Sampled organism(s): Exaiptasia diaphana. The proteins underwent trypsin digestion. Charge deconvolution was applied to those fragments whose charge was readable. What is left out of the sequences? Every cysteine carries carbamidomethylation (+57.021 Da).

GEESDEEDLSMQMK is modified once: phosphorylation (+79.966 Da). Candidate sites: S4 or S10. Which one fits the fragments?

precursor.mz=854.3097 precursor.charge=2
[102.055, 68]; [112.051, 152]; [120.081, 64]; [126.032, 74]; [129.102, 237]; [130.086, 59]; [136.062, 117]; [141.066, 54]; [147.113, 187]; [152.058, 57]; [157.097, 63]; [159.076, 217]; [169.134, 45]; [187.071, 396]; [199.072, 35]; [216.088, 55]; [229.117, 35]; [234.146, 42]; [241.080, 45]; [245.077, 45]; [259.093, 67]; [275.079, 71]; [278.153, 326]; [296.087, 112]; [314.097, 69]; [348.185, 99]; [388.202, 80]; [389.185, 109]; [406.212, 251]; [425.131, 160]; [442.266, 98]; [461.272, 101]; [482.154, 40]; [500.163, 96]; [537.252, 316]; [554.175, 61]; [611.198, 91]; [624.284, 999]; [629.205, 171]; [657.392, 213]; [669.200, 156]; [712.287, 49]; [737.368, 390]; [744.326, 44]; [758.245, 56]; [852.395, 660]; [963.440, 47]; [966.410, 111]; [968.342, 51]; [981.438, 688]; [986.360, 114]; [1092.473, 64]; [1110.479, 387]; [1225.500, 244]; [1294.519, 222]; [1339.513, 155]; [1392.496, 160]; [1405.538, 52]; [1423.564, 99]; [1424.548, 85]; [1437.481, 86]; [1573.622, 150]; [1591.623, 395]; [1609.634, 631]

The ion evidence from y5 at 624.284, y7 at 852.395 and y8 at 981.438 matches a modified S4 and not a modification on S10. Site assignment: S4 (GEES[Phospho]DEEDLSMQMK).

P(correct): 0.99
Fragment matches: imm(E) at 102.055, y1-H2O at 129.102, y1-NH3 at 130.086, y1 at 147.113, a2 at 159.076, b2 at 187.071, int(DL) at 229.117, int(EE-H2O) at 241.080, int(DE) at 245.077, int(EE) at 259.093, y2 at 278.153, y3-H2O at 388.202, y3-NH3 at 389.185, y3 at 406.212, b5-H3PO4 at 500.163, y4 at 537.252, y5 at 624.284, b6-H3PO4 at 629.205, y12-H3PO4++ at 712.287, y6 at 737.368, b7-H3PO4 at 758.245, y7 at 852.395, y8 at 981.438, b9-H3PO4 at 986.360, y9-H2O at 1092.473, y9 at 1110.479, y10 at 1225.500, y11-H3PO4 at 1294.519, y11 at 1392.496, y12-H3PO4 at 1423.564